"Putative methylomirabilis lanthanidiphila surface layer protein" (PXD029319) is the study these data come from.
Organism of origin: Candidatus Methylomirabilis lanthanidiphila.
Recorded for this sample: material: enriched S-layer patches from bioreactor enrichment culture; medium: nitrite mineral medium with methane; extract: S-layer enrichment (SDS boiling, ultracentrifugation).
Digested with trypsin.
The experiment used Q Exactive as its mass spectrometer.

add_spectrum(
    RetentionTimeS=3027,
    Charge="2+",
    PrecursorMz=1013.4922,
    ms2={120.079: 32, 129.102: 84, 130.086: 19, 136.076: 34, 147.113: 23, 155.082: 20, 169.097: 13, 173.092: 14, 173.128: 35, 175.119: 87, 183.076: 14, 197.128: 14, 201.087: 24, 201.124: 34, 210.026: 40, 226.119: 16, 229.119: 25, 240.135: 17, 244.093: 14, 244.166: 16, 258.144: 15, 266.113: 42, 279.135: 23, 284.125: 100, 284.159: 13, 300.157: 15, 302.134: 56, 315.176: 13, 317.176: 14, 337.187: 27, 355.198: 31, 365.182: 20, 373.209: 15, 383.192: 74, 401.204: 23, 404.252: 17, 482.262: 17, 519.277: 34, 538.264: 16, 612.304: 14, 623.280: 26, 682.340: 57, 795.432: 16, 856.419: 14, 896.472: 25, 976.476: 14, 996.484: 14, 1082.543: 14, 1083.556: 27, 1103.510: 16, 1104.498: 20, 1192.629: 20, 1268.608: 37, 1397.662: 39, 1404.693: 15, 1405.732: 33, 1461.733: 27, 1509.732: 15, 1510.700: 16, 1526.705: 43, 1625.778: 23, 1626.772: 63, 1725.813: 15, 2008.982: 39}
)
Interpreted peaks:
129.10 → y1-H2O
130.09 → y1-NH3
136.08 → Y immonium
147.11 → y1
173.09 → a2
173.13 → int. TV-CO
183.08 → b2-H2O
201.09 → b2
201.12 → int. TV
229.12 → int. VE
258.14 → y2-H2O
284.13 → b3-H2O
302.13 → b3
373.21 → a4
383.19 → b4-H2O
401.20 → b4
404.25 → y3
482.26 → b5-H2O
519.28 → y4
682.34 → y5
795.43 → y6
896.47 → y7
1082.54 → y8
1268.61 → y10
1397.66 → y11
1526.71 → y12
1625.78 → y13
Sequence: EATVVEEGEWTIYDKEK
Confidence: 99%
Other contenders: -
PTMs: none; Precursor mass error: +5.9 ppm; Share of listed intensity explained: 51%; Cleavages seen: 13 of 16; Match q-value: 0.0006